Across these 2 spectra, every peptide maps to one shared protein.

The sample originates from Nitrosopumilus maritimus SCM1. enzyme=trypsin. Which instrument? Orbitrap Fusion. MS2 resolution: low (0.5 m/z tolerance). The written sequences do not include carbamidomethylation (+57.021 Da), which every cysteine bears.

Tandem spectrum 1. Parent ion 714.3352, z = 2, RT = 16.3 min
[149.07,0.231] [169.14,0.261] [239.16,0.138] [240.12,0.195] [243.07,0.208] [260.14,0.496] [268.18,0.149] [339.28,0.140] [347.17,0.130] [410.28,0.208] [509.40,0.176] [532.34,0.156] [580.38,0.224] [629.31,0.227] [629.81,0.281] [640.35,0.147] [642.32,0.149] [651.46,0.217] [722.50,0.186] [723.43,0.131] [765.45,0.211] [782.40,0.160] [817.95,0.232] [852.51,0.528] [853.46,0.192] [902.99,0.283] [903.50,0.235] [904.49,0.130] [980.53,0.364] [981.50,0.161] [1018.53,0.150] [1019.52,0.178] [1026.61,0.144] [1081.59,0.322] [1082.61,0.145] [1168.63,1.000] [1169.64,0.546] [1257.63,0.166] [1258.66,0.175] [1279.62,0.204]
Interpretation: MQSTQSSFENLR
Certainty: 99%
Peak assignments:
| m/z | ion |
|---|---|
| 765.45 | y(6) |
| 852.51 | y(7) |
| 980.53 | y(8) |
| 1081.59 | y(9) |
| 1168.63 | y(10) |
| 260.14 | b(2) |
| 347.17 | b(3) |
| 1026.61 | b(9) |
| 532.34 | y(9)-H2O^2 |
| 1279.62 | y(11)-NH3 |
| 243.07 | b(2)-NH3 |
| 853.46 | y(7) iso1 |
| 981.50 | y(8) iso1 |
| 1082.61 | y(9) iso1 |
| 1169.64 | y(10) iso1 |

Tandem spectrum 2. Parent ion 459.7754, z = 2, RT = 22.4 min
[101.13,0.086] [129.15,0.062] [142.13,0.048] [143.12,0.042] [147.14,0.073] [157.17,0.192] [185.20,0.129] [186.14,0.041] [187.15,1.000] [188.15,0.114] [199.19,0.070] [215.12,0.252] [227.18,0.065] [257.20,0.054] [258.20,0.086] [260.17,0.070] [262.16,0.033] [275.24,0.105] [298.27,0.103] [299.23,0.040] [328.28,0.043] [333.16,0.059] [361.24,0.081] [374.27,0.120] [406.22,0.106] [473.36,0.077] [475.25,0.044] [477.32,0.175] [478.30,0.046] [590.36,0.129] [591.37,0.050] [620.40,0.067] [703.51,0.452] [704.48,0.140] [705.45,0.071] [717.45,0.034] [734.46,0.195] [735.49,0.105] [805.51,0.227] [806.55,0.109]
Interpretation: IANFVNIK
Certainty: 99%
Peak assignments:
| m/z | ion |
|---|---|
| 147.14 | y(1) |
| 260.17 | y(2) |
| 374.27 | y(3) |
| 473.36 | y(4) |
| 620.40 | y(5) |
| 734.46 | y(6) |
| 805.51 | y(7) |
| 185.20 | b(2) |
| 299.23 | b(3) |
| 129.15 | y(1)-H2O |
| 717.45 | y(6)-NH3 |
| 157.17 | a(2) |
| 735.49 | y(6) iso1 |
| 806.55 | y(7) iso1 |

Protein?
Cysteine desulfurase (Nmar_0497, A9A1A7).

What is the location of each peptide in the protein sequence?
MQSTQSSFENLR (1-12), IANFVNIK (80-87).

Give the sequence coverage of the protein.
20 of 414 residues, which is 5%.